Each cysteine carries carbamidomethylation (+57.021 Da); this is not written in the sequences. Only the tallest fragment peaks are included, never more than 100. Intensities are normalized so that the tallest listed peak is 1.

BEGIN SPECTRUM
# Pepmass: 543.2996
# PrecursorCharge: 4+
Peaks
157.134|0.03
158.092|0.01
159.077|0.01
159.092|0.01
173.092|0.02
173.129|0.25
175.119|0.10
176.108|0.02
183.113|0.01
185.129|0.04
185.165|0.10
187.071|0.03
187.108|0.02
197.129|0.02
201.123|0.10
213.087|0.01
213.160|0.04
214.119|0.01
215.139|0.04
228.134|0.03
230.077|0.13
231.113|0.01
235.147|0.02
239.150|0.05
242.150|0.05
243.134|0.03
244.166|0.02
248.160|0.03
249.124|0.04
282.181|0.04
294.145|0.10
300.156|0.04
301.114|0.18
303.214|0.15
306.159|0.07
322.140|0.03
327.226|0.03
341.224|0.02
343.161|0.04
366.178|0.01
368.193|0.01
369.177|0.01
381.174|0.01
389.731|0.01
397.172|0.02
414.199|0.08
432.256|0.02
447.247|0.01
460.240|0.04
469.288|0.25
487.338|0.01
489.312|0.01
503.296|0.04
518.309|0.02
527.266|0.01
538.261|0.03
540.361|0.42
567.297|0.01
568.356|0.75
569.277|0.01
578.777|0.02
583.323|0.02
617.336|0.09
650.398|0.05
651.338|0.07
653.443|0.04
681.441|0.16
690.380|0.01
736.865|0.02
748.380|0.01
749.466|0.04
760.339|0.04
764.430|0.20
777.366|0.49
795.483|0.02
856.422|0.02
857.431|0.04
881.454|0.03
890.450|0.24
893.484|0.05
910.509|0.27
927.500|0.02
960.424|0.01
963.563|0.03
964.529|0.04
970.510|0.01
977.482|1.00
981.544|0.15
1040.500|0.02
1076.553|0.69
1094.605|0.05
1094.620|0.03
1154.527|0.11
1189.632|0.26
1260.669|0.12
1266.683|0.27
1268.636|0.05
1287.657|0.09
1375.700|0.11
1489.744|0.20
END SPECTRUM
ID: VRVNVLNDALVSICNAEKR
Certainty: 99%
Next best: none
Precursor mass error: +0.2 ppm; Explained intensity: 78%; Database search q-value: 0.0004; Neutral mass: 2169.169 Da; Order not fixed by the main ion series: V1-N4
Identified fragments:
  157.134 int(AL-CO)
  158.092 y1-NH3
  159.077 int(DA-CO)
  173.129 int(SI-CO)
  175.119 y1
  183.113 int(SI-H2O)
  185.129 int(AL)
  185.165 int(VL-CO)
  187.071 int(DA)
  187.108 int(VS)
  201.123 int(SI)
  213.160 int(VL)
  214.119 int(VN)
  228.134 int(LN)
  230.077 int(ND)
  235.147 b4 2+
  239.150 b2-NH3
  300.156 int(DAL)
  301.114 int(NDA)
  303.214 y2
  341.224 b6 2+
  343.161 int(LND)
  389.731 b7-NH3 2+
  414.199 int(LNDA)
  432.256 y3
  447.247 b8-NH3 2+
  469.288 b4
  503.296 y4
  540.361 a5
  568.356 b5
  617.336 y5
  653.443 a6
  681.441 b6
  736.865 y13-NH3 2+
  760.339 y6-NH3
  777.366 y6
  795.483 b7
  890.450 y7
  893.484 b8-NH3
  910.509 b8
  964.529 b9-NH3
  977.482 y8
  981.544 b9
  1076.553 y9
  1189.632 y10
  1260.669 y11
  1375.700 y12
  1489.744 y13

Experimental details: In terms of species, the sample is from Nematostella vectensis. Peptides were generated by digestion with trypsin. Acquisition was done on Q Exactive. Fragment m/z values are singly charged equivalents where a charge could be assigned, and as recorded otherwise.